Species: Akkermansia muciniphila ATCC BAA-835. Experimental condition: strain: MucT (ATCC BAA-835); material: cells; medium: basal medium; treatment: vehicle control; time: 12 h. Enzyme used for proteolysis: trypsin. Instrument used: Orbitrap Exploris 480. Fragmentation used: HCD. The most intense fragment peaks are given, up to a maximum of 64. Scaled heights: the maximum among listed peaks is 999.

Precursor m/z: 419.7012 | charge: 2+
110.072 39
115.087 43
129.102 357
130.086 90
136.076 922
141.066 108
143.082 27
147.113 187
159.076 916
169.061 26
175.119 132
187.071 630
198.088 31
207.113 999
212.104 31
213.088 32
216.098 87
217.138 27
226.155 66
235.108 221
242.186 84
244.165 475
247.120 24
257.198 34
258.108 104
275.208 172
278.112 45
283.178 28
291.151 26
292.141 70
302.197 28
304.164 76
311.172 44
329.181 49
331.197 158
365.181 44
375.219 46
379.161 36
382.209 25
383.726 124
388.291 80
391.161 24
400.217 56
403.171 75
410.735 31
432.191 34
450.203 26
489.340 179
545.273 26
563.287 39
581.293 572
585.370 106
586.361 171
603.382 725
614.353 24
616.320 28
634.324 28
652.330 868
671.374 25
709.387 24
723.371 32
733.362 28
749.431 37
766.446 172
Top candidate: DAAYSSPK (prob. 99%)
Precursor mass error: +1.2 ppm
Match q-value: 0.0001
Organism: Akkermansia muciniphila
Peak annotations:
ion	m/z
int(AA-CO)	115.087
y1-H2O+	129.102
y1-NH3+	130.086
imm. Y	136.076
int(AA)	143.082
y1+	147.113
a2+	159.076
b2-H2O+	169.061
b2+	187.071
int(AY-CO)	207.113
y2-H2O+	226.155
int(AY)	235.108
y2+	244.165
b3+	258.108
y5++	291.151
y3+	331.197
y4-H2O+	400.217
y5-H2O+	563.287
y5+	581.293
y6-H2O+	634.324
y6+	652.330
y7+	723.371